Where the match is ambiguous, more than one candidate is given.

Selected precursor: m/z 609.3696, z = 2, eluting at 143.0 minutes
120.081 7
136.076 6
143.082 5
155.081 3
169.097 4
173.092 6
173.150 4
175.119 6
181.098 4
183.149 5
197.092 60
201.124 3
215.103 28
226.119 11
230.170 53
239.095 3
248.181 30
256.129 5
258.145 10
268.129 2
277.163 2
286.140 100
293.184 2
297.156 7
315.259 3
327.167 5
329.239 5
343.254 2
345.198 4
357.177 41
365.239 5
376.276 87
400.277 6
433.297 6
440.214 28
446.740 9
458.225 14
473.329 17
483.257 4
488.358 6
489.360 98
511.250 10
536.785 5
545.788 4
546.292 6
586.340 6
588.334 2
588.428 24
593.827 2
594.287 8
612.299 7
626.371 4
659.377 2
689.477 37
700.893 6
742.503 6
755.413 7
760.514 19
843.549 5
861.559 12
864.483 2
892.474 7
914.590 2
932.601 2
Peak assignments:
376.276  y1
489.360  y2
588.428  y3
689.477  y4
760.514  y5
861.559  y6
932.601  y7
215.103  b2
286.140  b3
357.177  b4
458.225  b5
742.503  y5-H2O
843.549  y6-H2O
914.590  y7-H2O
197.092  b2-H2O
268.129  b3-H2O
440.214  b5-H2O
511.250  b6-H2O
612.299  b7-H2O
258.145  a3
143.082  int. AA
155.081  int. AT-H2O
173.092  int. AT
201.124  int. TV
230.170  tag ion
Putative peptide: (ac)-TAAATATVLK(tmt) - 99%
PTMs: acetylation on the N-terminus and a TMT 6/10/11-plex tag on K10; Chemical formula: C51[13C]4H97N12[15N]O17; Calculated mass: 1216.7230 Da; Mass error: +1.4 ppm; Share of listed intensity explained: 74%; Cleavages seen: 8 of 9; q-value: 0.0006; Protein: Pleckstrin homology-like domain family A member 3 (PHLDA3, Q9Y5J5); Protein positions: 2-11; Species: Homo sapiens

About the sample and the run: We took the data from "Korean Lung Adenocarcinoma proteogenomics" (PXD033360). In terms of species, the sample is from Homo sapiens. Recorded for this sample: material: lung tissue; clinical group: never-smoker lung adenocarcinoma without EGFR or ALK alteration; extract: tryptic peptides, high-pH reversed-phase fraction, global proteome; fraction: 11. For digestion, trypsin was used. For these measurements the instrument was Q Exactive and fragmentation was done by HCD.